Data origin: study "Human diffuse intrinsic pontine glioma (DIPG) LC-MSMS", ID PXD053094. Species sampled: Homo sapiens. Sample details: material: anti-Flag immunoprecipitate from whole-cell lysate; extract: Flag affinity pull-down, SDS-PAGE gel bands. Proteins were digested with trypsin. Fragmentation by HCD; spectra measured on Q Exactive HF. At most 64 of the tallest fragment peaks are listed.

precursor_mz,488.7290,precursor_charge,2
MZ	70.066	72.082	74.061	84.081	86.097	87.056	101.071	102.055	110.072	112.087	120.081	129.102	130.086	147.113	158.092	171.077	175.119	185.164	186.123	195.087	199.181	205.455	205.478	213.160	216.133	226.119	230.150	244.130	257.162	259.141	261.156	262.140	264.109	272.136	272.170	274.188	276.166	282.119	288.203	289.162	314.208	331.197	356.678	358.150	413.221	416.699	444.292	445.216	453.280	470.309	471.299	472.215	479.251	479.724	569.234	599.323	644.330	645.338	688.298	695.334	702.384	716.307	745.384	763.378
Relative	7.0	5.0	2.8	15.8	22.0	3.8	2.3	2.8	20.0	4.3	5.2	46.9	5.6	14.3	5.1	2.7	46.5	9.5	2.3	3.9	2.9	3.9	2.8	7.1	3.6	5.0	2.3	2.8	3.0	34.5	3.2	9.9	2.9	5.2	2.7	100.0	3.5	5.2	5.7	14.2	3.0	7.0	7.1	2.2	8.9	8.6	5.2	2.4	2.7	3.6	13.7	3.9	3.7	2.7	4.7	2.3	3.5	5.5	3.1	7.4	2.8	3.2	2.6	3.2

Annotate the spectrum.
y1-H2O: 129.102
imm(H): 110.072
imm(K-NH3): 84.081
y1: 147.113
y7++: 416.699
y6: 695.334
y1-NH3: 130.086
imm(F): 120.081
b3: 282.119
b6: 569.234
imm(N): 87.056
b7: 716.307
y2: 261.156
b3-H2O: 264.109
imm(T): 74.061
y2-NH3: 244.130
imm(E): 102.055
parent-H2O++: 479.724
y8++: 445.216

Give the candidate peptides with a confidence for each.
SGHGTEFNK (99%)

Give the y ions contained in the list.
y1, y2, y6, y7 and y8.